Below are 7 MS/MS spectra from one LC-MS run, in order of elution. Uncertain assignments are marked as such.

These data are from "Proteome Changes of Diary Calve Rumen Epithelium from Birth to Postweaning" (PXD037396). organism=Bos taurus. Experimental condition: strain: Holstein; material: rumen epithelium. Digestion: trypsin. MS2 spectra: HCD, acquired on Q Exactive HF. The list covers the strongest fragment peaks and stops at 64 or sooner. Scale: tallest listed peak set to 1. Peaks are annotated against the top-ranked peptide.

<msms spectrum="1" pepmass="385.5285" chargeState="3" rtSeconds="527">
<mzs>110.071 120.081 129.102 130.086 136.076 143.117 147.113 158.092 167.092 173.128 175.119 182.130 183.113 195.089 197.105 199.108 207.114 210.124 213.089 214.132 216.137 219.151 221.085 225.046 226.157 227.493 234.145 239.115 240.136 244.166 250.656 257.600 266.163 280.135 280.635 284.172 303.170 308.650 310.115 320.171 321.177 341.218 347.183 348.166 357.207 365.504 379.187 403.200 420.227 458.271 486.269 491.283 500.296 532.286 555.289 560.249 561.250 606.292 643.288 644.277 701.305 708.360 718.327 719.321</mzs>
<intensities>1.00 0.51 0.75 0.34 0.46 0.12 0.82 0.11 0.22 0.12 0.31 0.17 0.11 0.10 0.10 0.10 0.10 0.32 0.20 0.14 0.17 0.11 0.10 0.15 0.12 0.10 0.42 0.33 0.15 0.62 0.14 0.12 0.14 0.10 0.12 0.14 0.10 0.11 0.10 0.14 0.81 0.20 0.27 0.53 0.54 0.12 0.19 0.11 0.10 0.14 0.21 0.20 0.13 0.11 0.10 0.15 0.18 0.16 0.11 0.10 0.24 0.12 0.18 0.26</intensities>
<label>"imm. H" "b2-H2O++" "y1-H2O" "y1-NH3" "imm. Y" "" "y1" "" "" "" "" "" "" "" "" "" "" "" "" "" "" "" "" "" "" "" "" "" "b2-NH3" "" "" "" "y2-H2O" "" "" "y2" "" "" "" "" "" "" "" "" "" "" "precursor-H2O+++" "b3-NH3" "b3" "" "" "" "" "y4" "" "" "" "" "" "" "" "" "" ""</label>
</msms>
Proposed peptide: KQYDSFTHK via the M+1 peak (probable, 95%)

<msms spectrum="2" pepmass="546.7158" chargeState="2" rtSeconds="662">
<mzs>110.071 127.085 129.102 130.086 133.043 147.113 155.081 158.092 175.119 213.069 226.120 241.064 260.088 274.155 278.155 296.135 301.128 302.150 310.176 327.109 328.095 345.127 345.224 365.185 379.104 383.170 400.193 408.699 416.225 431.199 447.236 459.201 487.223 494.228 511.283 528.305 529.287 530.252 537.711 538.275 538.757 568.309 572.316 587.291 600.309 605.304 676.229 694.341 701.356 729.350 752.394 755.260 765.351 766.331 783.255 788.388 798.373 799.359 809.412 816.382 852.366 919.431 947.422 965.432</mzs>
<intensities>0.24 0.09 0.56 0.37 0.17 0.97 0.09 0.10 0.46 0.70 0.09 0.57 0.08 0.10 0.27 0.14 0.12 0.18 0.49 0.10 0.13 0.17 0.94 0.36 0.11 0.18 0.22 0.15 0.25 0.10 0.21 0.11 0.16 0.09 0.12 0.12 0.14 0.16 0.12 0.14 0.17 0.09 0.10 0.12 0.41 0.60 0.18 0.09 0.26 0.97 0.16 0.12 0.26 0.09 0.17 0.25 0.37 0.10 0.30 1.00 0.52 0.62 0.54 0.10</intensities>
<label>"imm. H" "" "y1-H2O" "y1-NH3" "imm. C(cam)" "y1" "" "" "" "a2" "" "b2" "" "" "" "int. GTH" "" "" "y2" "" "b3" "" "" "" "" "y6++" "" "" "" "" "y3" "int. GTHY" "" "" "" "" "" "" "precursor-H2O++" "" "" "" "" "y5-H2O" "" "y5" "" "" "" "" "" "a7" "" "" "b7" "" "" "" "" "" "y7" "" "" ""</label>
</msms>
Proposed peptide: C[Pyro-carbamidomethyl]PSC[Carbamidomethyl]GTHYK (favoured, 75%)

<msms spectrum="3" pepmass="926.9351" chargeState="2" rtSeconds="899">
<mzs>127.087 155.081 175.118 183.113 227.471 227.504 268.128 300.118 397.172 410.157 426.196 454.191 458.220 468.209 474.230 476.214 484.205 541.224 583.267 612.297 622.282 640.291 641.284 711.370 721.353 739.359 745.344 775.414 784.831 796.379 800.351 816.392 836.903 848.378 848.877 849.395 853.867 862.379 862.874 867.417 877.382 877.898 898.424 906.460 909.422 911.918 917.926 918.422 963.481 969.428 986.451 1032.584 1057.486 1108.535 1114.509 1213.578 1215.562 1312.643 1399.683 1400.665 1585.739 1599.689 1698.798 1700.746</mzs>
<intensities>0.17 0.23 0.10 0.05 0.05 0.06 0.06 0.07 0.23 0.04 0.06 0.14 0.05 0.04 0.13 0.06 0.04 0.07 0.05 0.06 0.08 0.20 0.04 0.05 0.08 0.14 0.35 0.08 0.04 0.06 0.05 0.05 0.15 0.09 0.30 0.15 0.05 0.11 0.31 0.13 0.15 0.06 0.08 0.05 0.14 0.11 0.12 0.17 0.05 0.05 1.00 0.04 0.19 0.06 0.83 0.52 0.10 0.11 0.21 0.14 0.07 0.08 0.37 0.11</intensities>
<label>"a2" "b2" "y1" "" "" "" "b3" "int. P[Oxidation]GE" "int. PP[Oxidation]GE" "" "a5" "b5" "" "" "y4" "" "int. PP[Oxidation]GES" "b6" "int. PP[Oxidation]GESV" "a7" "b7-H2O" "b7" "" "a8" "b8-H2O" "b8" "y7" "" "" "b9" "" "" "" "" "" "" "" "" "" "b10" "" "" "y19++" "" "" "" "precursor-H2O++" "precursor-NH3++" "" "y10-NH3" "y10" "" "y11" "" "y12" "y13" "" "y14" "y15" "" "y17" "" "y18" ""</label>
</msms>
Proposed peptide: GPP[Oxidation]GESVVGAP[Oxidation]GAP[Oxidation]GTP[Oxidation]GER (favoured, 75%)

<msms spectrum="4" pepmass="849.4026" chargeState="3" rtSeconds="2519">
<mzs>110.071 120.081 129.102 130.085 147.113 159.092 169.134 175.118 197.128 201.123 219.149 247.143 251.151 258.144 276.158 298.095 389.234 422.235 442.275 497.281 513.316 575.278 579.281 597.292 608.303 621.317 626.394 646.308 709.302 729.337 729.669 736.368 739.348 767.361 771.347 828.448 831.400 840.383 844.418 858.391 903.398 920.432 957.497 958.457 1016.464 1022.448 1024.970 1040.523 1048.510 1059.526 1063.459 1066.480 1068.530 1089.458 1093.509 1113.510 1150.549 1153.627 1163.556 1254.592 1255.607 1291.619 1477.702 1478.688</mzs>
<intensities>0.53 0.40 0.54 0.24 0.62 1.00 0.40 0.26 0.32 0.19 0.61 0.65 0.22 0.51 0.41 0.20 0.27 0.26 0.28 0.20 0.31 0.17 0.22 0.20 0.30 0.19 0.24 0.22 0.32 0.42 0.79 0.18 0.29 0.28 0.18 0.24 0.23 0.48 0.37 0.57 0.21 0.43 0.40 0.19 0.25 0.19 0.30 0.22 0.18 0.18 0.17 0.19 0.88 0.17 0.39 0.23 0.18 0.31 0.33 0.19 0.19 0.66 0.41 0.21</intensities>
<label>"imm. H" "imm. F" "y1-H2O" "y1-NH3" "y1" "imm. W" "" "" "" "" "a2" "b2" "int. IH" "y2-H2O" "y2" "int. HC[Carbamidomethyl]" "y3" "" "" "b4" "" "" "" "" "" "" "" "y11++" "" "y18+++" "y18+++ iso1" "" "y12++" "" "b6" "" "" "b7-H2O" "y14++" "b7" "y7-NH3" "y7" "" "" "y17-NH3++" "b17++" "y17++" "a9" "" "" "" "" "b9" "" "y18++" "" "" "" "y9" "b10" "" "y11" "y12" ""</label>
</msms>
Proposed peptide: FVIHC[Carbamidomethyl]NSPIWGADKC[Carbamidomethyl]EELLEK via the M+1 peak (probable, 90%)

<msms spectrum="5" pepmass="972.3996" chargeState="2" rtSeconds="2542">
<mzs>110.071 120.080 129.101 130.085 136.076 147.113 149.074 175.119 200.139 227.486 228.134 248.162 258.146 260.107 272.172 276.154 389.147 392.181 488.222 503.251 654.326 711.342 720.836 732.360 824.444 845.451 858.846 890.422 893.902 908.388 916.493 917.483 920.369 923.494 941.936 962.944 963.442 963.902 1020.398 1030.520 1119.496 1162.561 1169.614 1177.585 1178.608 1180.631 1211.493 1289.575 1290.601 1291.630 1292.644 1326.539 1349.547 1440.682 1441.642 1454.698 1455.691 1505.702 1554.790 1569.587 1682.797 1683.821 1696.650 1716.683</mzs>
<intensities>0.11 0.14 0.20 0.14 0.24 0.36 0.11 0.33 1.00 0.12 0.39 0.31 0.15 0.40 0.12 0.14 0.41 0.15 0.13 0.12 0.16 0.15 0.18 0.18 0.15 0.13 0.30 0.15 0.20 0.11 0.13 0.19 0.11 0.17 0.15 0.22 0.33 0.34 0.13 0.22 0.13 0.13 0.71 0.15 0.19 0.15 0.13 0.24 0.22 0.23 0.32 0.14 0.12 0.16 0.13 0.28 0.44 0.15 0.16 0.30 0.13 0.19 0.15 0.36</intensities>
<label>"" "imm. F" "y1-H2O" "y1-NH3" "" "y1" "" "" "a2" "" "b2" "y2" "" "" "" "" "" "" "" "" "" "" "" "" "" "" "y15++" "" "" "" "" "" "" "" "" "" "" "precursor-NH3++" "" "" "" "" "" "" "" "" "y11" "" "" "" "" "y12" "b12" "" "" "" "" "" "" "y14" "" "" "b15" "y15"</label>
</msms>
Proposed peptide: NIFNEDTSDFSGMSETK with a sodium ion in place of a proton (+21.982 Da) (unlocalised) (uncertain, 40%)

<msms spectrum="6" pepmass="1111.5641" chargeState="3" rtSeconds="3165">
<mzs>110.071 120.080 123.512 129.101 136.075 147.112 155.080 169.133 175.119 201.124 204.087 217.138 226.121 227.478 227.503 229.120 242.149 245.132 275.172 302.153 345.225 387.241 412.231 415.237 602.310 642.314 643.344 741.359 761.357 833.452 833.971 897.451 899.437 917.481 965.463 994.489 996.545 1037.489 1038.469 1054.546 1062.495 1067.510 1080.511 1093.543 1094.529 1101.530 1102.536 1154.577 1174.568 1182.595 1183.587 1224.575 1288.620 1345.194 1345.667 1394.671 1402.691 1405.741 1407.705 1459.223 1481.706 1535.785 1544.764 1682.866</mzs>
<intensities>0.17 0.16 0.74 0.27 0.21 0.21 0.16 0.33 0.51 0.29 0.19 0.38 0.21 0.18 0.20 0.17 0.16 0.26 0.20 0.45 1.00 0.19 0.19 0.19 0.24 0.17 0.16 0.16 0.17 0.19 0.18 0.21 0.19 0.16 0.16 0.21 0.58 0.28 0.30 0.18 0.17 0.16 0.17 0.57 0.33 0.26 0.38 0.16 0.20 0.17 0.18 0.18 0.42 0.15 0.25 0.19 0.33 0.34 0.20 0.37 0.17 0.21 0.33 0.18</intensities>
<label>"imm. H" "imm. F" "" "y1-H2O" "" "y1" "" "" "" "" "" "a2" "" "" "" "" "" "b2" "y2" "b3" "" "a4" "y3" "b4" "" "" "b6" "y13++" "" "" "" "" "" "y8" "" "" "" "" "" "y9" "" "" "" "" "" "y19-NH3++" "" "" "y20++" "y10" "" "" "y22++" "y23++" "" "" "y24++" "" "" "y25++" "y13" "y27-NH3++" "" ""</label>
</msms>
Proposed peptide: LMGILDILDEENRLPQPSDQHFTSAVHQK via the M+1 peak (secure, 99%)

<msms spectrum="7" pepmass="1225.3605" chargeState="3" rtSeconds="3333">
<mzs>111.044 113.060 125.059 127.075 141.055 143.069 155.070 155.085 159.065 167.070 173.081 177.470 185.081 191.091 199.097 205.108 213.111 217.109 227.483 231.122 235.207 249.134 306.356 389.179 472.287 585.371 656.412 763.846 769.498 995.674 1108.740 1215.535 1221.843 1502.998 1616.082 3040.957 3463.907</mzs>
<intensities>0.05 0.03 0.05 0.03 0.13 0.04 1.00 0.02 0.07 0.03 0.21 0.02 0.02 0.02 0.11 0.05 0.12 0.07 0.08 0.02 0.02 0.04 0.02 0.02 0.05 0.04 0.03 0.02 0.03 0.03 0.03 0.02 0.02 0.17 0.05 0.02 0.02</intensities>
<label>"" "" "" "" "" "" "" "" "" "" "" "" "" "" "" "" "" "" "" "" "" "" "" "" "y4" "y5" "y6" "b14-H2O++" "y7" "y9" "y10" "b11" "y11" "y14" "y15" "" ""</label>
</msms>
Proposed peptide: LTHTSTMDAQEVETIWTILPAIILILIALPSLR via the M+1 peak (probable, 90%)